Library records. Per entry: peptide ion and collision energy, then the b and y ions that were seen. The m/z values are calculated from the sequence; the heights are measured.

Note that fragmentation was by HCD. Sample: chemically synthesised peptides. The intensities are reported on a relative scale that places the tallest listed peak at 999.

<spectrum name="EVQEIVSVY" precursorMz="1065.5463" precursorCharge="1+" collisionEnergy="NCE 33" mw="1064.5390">
<mass>182.081 229.118 281.150 357.177 368.182 467.250 486.219 599.304 698.372 785.404</mass>
<height>13 131 22 699 5 4 999 238 33 12</height>
<assignment>"y1" "b2" "y2" "b3" "y3" "y4" "b4" "b5" "b6" "b7"</assignment>
</spectrum>

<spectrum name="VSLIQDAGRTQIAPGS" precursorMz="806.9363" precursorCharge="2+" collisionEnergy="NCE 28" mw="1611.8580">
<mass>106.050 163.071 187.108 260.124 300.192 331.161 413.276 444.245 470.764 521.288 541.334 572.304 585.317 641.859 656.361 677.378 725.904 727.398 829.453 886.474 940.521 957.511 1041.569 1072.538 1169.627 1200.597 1282.711 1313.681 1353.749 1426.765</mass>
<height>3 13 26 999 80 229 45 3 7 10 11 3 87 38 10 18 5 6 8 51 29 50 19 90 71 140 156 32 564 3</height>
<assignment>"y1" "y2" "b2" "y3" "b3" "y4" "b4" "y5" "b9^2" "b10^2" "b5" "y6" "b11^2" "b12^2" "b6" "b13^2" "b14^2" "b7" "y8" "y9" "b9" "y10" "b10" "y11" "b11" "y12" "b12" "y13" "b13" "y14"</assignment>
</spectrum>

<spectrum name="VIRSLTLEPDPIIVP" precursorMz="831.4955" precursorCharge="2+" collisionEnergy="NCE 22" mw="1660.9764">
<mass>116.071 213.160 215.139 328.223 369.261 538.360 562.819 569.377 611.346 667.888 670.425 724.430 725.419 750.440 773.964 783.509 879.482 912.551 1124.631 1334.768 1447.852 1546.920</mass>
<height>109 34 266 20 12 17 11 18 103 503 14 999 6 38 844 66 25 141 79 100 171 43</height>
<assignment>"y1" "b2" "y2" "y3" "b3" "y5" "b10^2" "b5" "b11^2" "b12^2" "b6" "b13^2" "y13^2" "y7" "b14^2" "b7" "y8" "b8" "b10" "b12" "b13" "b14"</assignment>
</spectrum>

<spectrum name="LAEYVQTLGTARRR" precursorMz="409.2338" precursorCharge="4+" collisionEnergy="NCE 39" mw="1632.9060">
<mass>175.119 185.128 277.175 279.683 314.171 330.207 331.220 358.717 415.259 465.783 477.234 529.812 576.303 579.347 660.878 716.427 725.400</mass>
<height>999 626 12 13 355 30 29 297 223 357 77 363 17 182 88 25 12</height>
<assignment>"y1" "b2" "y7^3" "y4^2" "b3" "y5^2" "y2" "y6^2" "y7^2" "y8^2" "b4" "y9^2" "b5" "y10^2" "y11^2" "y6" "y12^2"</assignment>
</spectrum>

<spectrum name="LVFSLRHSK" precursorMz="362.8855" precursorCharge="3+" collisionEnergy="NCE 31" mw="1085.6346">
<mass>147.113 213.160 234.145 320.698 364.214 371.204 437.748 487.283 527.305 640.389 727.421 874.489</mass>
<height>256 137 249 62 268 104 853 205 129 291 999 261</height>
<assignment>"y1" "b2" "y2" "y5^2" "y6^2" "y3" "y7^2" "y8^2" "y4" "y5" "y6" "y7"</assignment>
</spectrum>

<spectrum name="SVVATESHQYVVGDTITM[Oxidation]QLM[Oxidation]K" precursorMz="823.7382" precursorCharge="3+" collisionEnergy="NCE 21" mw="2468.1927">
<mass>147.113 187.108 286.176 294.148 392.191 407.232 448.733 499.256 535.291 551.762 585.281 587.304 601.296 634.815 650.830 679.341 682.326 684.349 736.854 783.374 787.378 811.394 894.444 896.458 898.440 939.453 997.506 1057.001 1088.533 1092.519 1102.516 1112.533 1142.053 1162.051 1169.554 1201.585 1268.622 1300.653 1472.702</mass>
<height>205 244 89 240 92 79 107 67 126 187 170 95 333 322 277 119 164 68 105 999 415 67 101 205 71 96 403 88 168 122 230 141 115 202 427 443 185 174 61</height>
<assignment>"y1" "b2" "b3" "y2" "y6^2" "y3" "y7^2" "y8^2" "y4" "b10^2" "y10^2" "b6" "b11^2" "y11^2" "b12^2" "b13^2" "y5" "y12^2" "b14^2" "y6" "b15^2" "b8" "b17^2" "y7" "y15^2" "b9" "y8" "y18^2" "b20^2" "y19^2" "b10" "y9" "y20^2" "b21^2" "y10" "b11" "y11" "b12" "b14"</assignment>
</spectrum>

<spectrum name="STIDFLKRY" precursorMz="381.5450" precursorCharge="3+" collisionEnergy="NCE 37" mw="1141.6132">
<mass>182.081 189.087 290.184 338.182 363.719 421.232 466.277 579.361 726.430 841.457</mass>
<height>31 121 37 157 223 126 648 649 680 999</height>
<assignment>"y1" "b2" "y4^2" "y2" "y5^2" "y6^2" "y3" "y4" "y5" "y6"</assignment>
</spectrum>

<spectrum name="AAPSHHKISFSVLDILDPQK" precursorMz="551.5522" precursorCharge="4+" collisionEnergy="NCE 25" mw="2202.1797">
<mass>143.081 147.113 240.134 244.129 275.171 300.671 357.213 372.224 388.537 414.727 421.560 421.735 459.254 464.225 465.251 471.269 487.251 497.597 535.291 538.785 582.301 600.335 631.836 687.709 688.378 713.419 729.379 745.891 802.433 828.446 842.463 858.975 916.489 941.530</mass>
<height>73 32 7 13 17 62 102 512 7 15 23 5 17 7 5 40 420 160 21 16 119 652 796 33 183 186 10 999 268 352 8 8 21 42</height>
<assignment>"b2" "y1" "b3" "y4^2" "y2" "y5^2" "y6^2" "y3" "b11^3" "y7^2" "b12^3" "b8^2" "b13^3" "b5" "b9^2" "y8^2" "y4" "b14^3" "b15^3" "b10^2" "b11^2" "y5" "b12^2" "y18^3" "b13^2" "y6" "b7" "b14^2" "b15^2" "y7" "b8" "b16^2" "b17^2" "y8"</assignment>
</spectrum>

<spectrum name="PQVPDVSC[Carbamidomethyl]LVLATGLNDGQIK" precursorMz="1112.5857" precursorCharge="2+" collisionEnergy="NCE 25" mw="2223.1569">
<mass>147.113 226.119 260.197 325.187 445.277 537.267 560.304 636.335 674.347 723.367 787.431 844.452 844.456 883.398 945.500 950.496 996.482 1000.030 1016.537 1064.059 1095.550 1129.621 1208.634 1228.690 1279.672 1341.774 1380.719 1501.804 1588.836 1687.905 1899.984</mass>
<height>40 734 56 999 219 112 38 214 84 63 51 169 169 41 251 249 60 175 326 20 236 291 112 125 89 41 62 101 168 68 218</height>
<assignment>"y1" "b2" "y2" "b3" "y4" "b5" "y5" "b6" "y6" "b7" "y7" "y8" "y16^2" "b8" "y9" "y18^2" "b9" "y19^2" "y10" "y20^2" "b10" "y11" "b11" "y12" "b12" "y13" "b13" "y14" "y15" "y16" "y18"</assignment>
</spectrum>

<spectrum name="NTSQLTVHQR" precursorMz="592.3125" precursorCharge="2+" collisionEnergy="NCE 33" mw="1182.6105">
<mass>175.119 216.098 303.178 440.236 535.291 539.305 640.353 753.437 881.495 968.527</mass>
<height>719 662 178 554 217 294 999 934 356 814</height>
<assignment>"y1" "b2" "y2" "y3" "y9^2" "y4" "y5" "y6" "y7" "y8"</assignment>
</spectrum>

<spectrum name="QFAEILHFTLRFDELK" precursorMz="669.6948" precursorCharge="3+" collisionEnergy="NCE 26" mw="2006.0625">
<mass>147.113 260.197 276.134 347.171 389.239 511.287 584.822 651.335 653.351 709.893 766.435 807.436 809.922 830.956 866.475 874.444 930.986 940.009 1168.636</mass>
<height>158 309 98 21 56 45 76 25 296 347 263 17 21 250 999 85 44 142 26</height>
<assignment>"y1" "y2" "b2" "b3" "y3" "y8^2" "y9^2" "y5" "y10^2" "y11^2" "y12^2" "y6" "b13^2" "y13^2" "y14^2" "b14^2" "b15^2" "y15^2" "y9"</assignment>
</spectrum>

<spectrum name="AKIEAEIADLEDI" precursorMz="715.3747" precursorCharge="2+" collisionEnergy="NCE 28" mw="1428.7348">
<mass>132.102 200.139 247.129 313.223 376.171 378.219 442.266 471.251 489.255 513.303 527.793 592.314 604.282 642.346 649.827 675.320 755.430 788.404 826.467 917.446 941.494 1054.578 1183.620 1298.647</mass>
<height>285 22 824 45 196 32 95 999 71 218 144 79 50 433 234 107 580 58 347 29 794 414 320 234</height>
<assignment>"y1" "b2" "y2" "b3" "y3" "b7^2" "b4" "b9^2" "y4" "b5" "b10^2" "b11^2" "y5" "b6" "b12^2" "y6" "b7" "y7" "b8" "y8" "b9" "b10" "b11" "b12"</assignment>
</spectrum>

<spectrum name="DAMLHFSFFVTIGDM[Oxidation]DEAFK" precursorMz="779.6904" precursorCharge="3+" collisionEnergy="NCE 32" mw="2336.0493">
<mass>147.113 183.113 294.181 318.112 365.218 494.261 521.232 548.750 568.255 609.288 648.808 715.323 756.323 802.355 871.350 928.372 949.424 1041.456 1096.492 1142.503 1195.560</mass>
<height>185 79 131 37 158 102 91 47 163 36 102 204 84 145 147 999 370 170 502 163 183</height>
<assignment>"y1" "y3^2" "y2" "b3" "y3" "y4" "y9^2" "b9^2" "b5" "y5" "b11^2" "b6" "y6" "b7" "y7" "y8" "b8" "y9" "b9" "y10" "b10"</assignment>
</spectrum>